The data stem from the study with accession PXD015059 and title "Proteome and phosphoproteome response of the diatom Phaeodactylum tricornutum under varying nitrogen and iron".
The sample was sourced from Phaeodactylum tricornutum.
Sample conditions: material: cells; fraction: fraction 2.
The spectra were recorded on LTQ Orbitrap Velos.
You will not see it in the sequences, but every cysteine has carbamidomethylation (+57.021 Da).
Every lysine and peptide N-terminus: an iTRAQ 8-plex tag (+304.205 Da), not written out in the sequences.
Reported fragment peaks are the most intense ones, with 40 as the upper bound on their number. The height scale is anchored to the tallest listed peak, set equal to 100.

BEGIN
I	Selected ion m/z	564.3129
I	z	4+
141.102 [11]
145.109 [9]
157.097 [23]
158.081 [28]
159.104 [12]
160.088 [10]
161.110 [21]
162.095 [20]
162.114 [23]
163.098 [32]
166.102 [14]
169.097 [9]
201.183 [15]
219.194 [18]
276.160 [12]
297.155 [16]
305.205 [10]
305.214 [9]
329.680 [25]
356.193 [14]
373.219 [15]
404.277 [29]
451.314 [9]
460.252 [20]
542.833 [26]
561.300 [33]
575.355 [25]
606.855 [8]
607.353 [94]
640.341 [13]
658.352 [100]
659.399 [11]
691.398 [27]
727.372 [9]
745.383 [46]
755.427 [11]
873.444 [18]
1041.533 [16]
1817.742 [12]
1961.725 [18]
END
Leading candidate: VM[Oxidation]TKEPAQSPTSPTR [secure, 99%]
Formula: C82[13C]14H164N26[15N]2O31S
Calculated monoisotopic mass: 2253.2248 Da
Bond coverage: 9 of 14
Measured neutral mass: 2253.222 Da
Labelled peaks:
141.102 → int(PA-CO)
169.097 → int(PA)
297.155 → int(PAQ)
305.214 → cleaved tag
329.680 → y(6)(2+)
356.193 → y(3)-NH3
373.219 → y(3)
404.277 → b(1)
460.252 → y(4)
542.833 → b(4)(2+)
561.300 → y(5)
607.353 → b(5)(2+)
640.341 → y(6)-H2O
658.352 → y(6)
659.399 → int(KEP)
691.398 → b(7)(2+)
727.372 → y(7)-H2O
745.383 → y(7)
755.427 → b(8)(2+)
873.444 → y(8)
1041.533 → y(10)